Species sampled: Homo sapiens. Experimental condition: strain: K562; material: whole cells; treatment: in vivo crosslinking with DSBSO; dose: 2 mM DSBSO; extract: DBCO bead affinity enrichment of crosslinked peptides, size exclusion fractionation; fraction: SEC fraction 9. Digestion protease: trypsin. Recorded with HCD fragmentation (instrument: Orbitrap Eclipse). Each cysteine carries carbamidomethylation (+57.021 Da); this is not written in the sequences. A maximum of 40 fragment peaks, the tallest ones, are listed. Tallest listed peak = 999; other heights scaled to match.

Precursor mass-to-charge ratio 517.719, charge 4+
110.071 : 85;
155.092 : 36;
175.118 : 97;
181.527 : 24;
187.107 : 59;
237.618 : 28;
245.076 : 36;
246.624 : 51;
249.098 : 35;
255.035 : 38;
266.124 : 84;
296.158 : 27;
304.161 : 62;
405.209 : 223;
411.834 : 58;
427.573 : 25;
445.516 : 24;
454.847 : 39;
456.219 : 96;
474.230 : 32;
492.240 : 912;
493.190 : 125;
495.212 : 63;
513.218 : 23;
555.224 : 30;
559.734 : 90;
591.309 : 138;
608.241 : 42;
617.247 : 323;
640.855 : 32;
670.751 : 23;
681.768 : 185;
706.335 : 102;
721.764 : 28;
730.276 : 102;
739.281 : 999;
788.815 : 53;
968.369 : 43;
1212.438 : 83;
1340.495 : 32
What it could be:
  HQGHRDEEEDEDVSTER - firm, 99%
Theoretical neutral mass: 2066.8526 Da | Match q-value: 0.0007 | Protein match: Sarcoplasmic reticulum histidine-rich calcium-binding protein (HRC, P23327) | Protein's organism: Homo sapiens | Residues the ladder does not order: H1-Q2, G3-E8
Assignments:
| m/z | ion |
|---|---|
| 110.07 | immonium H |
| 175.12 | y1 |
| 187.11 | int VS |
| 237.62 | y4-H2O++ |
| 245.08 | int DE |
| 246.62 | y4++ |
| 249.10 | b2-NH3 |
| 266.12 | b2 |
| 296.16 | y5++ |
| 304.16 | y2 |
| 405.21 | y3 |
| 411.83 | b10+++ |
| 454.85 | b11+++ |
| 474.23 | y4-H2O |
| 492.24 | y4 |
| 493.19 | b12+++ |
| 495.21 | b8++ |
| 513.22 | precursor-H2O++++ |
| 555.22 | b14+++ |
| 559.73 | b9++ |
| 591.31 | y5 |
| 608.24 | b10-H2O++ |
| 617.25 | b10++ |
| 681.77 | b11++ |
| 706.34 | y6 |
| 730.28 | b12-H2O++ |
| 739.28 | b12++ |
| 788.82 | b13++ |